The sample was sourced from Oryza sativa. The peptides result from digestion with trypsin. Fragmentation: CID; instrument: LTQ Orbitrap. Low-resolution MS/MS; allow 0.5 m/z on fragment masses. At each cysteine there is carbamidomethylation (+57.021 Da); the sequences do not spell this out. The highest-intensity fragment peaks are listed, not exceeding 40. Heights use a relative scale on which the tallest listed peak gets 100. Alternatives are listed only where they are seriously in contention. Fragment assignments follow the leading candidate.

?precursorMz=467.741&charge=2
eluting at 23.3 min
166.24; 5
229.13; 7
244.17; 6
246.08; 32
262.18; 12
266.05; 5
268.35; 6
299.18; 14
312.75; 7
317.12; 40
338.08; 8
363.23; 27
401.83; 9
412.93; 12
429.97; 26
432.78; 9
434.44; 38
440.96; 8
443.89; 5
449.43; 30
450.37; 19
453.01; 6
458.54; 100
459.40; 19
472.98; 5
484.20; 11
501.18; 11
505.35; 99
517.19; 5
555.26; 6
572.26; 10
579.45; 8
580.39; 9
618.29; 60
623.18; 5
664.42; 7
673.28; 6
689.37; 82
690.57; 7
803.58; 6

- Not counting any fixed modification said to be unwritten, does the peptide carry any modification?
  Nope.

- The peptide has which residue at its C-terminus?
  R, that is, arginine.

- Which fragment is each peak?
  y2 +SR (262.18) | y3 +T (363.23) | y4 +A (434.44) | y5 +A (505.35) | y6 +L (618.29) | y7 +A (689.37) | b2 +MN (246.08) | b3 +A (317.12) | b5 +LA (501.18) | b6 +A (572.26) | b7 +T (673.28) | b2-NH3 (229.13) | b3-H2O (299.18) | b5-NH3 (484.20) | b6-NH3 (555.26) | prec-H2O++ (458.54)

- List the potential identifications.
  1. MNALAATSR - confident, 99%

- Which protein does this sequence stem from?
  Glutamate dehydrogenase 3, mitochondrial (GDH3, Q6H3Y7), residues 1 to 9 (shared; other genes: 4).

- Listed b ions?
  b2, b3, b5, b6 and b7.

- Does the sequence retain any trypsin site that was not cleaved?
  None.

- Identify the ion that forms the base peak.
  The peak at m/z 458.54 is the ion prec-H2O++, which here means the whole peptide after loss of water.